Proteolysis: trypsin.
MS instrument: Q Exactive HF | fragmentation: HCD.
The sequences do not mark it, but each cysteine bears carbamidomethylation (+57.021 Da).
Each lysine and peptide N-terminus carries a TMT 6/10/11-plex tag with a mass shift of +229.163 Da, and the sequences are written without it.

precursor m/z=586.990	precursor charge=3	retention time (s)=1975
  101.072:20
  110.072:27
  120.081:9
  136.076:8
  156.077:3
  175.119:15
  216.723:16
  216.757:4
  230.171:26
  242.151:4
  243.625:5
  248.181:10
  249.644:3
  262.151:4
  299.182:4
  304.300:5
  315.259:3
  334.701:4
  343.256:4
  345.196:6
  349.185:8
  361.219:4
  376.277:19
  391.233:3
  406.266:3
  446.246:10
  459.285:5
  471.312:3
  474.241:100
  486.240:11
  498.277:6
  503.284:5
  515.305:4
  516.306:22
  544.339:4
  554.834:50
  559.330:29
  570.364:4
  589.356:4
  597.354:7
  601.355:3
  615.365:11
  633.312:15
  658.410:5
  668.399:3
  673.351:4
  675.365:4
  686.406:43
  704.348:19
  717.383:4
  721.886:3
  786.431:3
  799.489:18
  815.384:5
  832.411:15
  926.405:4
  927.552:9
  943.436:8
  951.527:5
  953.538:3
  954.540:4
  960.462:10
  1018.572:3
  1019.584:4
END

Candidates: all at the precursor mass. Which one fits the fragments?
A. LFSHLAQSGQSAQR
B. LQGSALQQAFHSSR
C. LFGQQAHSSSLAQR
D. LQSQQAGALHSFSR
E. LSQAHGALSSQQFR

Which one? B, LQGSALQQAFHSSR. Matches (b and y ions) = 2 for A, 15 for B, 2 for C, 6 for D and 2 for E.

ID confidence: 99%
Peak assignments: 686.406: b(5); 110.072: H immonium; 230.171: tag ion; 101.072: Q immonium; 704.348: y(6); 799.489: b(6); 633.312: y(5); 832.411: y(7); 175.119: y(1); 486.240: y(4); 615.365: b(4); 960.462: y(8); 120.081: F immonium; 927.552: b(7); 943.436: y(8)-17; 349.185: y(3); 597.354: b(4)-18; 815.384: y(7)-17; 243.625: y(4)^2; 658.410: a(5); 343.256: b(1); 262.151: y(2); 471.312: b(2); 668.399: b(5)-18; 315.259: a(1)